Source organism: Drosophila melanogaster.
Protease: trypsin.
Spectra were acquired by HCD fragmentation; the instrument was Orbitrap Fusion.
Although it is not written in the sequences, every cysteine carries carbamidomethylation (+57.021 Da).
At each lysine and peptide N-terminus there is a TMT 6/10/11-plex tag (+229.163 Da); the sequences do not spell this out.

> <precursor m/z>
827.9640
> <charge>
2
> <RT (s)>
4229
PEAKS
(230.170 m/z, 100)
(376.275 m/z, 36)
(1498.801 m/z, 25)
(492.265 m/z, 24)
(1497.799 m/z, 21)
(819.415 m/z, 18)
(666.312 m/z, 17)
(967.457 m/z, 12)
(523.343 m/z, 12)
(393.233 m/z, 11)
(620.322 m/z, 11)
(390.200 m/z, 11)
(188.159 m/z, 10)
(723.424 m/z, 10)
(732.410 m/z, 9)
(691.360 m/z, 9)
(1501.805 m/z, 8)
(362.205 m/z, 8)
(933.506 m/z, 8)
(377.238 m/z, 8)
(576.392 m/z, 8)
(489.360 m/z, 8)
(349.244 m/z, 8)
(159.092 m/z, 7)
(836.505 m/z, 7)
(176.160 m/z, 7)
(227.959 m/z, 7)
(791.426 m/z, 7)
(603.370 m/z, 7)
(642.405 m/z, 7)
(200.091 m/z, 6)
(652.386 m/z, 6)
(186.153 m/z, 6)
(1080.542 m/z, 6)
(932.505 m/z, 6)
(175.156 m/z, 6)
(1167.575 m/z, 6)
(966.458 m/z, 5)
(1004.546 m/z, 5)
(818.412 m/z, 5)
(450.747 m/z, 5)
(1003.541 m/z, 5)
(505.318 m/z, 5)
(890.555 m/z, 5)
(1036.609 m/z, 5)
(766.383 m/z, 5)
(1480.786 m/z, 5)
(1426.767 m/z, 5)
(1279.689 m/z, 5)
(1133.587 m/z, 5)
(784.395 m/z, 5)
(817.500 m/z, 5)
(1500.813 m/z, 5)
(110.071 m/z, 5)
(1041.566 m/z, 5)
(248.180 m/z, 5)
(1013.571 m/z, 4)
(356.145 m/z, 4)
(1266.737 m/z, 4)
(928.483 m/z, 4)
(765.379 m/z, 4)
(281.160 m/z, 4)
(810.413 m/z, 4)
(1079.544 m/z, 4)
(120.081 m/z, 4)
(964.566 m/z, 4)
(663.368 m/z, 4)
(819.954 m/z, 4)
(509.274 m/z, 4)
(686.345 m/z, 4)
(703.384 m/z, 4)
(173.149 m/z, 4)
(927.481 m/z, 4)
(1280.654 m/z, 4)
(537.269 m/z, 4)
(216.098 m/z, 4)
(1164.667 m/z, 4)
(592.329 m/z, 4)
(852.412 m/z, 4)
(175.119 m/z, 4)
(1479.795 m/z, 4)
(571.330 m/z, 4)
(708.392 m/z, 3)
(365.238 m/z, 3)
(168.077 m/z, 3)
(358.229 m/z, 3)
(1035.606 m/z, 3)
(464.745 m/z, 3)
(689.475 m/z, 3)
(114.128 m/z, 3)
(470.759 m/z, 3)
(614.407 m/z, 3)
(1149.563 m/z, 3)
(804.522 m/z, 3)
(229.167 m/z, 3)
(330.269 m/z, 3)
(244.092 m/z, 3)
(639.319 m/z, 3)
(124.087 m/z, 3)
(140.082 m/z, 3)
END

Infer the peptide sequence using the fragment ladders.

For precursor m/z 827.9640 and charge 2+: neutral mass 1653.913 Da.

From the C-terminus, the y series, with water plus one proton (19.018) as its origin:
y1 376.275: +357.257 = K(+229.16)
y2 489.360: +113.085 = L/I
y3 576.392: +87.032 = S
y4 689.475: +113.083 = L/I
y6 890.555: +201.080 = a mass that would fit N + S
Interval from the last y ion to the full peptide (MH+): 764.37 = unidentified residues

b ions: N-terminus first, starting mass one proton (1.007):
b1 390.200: +389.193 = C(+57.02) with the terminal +229.16
b2 537.269: +147.069 = F
b3 666.312: +129.043 = E
b4 765.379: +99.067 = V
b5 852.412: +87.033 = S
b6 966.458: +114.046 = N
b7 1079.544: +113.086 = L/I
Between the last b ion and the whole peptide (MH+ - H2O): 557.37 = unidentified residues

Match: CFEVSNLSIK, calculated mass 1653.917 Da. These steps cannot tell L from I.

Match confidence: confident, 99%
Peak annotations:
  120.081 imm F
  230.170 whole tag
  362.205 a1
  376.275 y1
  390.200 b1
  489.360 y2
  509.274 a2
  537.269 b2
  576.392 y3
  666.312 b3
  689.475 y4
  765.379 b4
  852.412 b5
  890.555 y6
  966.458 b6
  1079.544 b7